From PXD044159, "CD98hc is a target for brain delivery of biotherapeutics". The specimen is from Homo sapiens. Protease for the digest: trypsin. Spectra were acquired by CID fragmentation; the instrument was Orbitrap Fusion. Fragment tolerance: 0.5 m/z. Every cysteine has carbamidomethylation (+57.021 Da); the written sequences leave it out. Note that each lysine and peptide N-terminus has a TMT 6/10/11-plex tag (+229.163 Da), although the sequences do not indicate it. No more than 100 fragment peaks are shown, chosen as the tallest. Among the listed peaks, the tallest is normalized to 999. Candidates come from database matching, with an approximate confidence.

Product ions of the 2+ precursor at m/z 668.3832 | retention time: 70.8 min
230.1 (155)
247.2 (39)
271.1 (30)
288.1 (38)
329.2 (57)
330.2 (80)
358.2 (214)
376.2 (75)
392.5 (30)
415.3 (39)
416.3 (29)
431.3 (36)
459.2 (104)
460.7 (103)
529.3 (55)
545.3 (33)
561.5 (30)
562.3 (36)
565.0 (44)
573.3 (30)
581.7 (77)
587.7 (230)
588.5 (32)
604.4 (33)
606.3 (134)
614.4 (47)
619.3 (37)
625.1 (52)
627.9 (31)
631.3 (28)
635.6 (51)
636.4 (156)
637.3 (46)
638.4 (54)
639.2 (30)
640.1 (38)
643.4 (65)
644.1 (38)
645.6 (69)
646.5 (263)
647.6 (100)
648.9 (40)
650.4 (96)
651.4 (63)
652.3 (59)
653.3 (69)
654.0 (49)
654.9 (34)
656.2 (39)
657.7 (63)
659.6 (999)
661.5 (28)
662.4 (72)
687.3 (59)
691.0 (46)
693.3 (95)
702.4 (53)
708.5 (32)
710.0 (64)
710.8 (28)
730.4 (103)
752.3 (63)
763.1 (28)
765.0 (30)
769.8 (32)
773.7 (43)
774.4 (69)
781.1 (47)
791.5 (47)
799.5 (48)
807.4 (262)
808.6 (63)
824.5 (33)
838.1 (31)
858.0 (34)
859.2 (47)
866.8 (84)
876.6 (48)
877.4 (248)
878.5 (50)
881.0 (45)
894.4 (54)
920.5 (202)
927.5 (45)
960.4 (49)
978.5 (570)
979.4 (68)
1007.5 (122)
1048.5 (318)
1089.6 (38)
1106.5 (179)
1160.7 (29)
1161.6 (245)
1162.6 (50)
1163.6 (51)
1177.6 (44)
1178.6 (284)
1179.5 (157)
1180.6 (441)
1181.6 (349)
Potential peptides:
#1 QTFSNLQIR 0.99
Modifications: only the fixed ones
Calculated mass: 1334.7509 Da
Precursor mass error: +0.7 ppm
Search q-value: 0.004
Protein match: Glial fibrillary acidic protein (GFAP, P14136)
Protein's organism: Homo sapiens
Specificity: one end was not made by the enzyme
Identified fragments: 288.1: y2, 416.3: y3, 529.3: y4, 643.4: y5, 730.4: y6, 877.4: y7, 978.5: y8, 358.2: b1, 459.2: b2, 606.3: b3, 693.3: b4, 807.4: b5, 920.5: b6, 1048.5: b7, 1161.6: b8, 330.2: a1, 431.3: a2, 659.6: p-18^2+, 878.5: y7 isotope, 979.4: y8 isotope, 1162.6: b8 isotope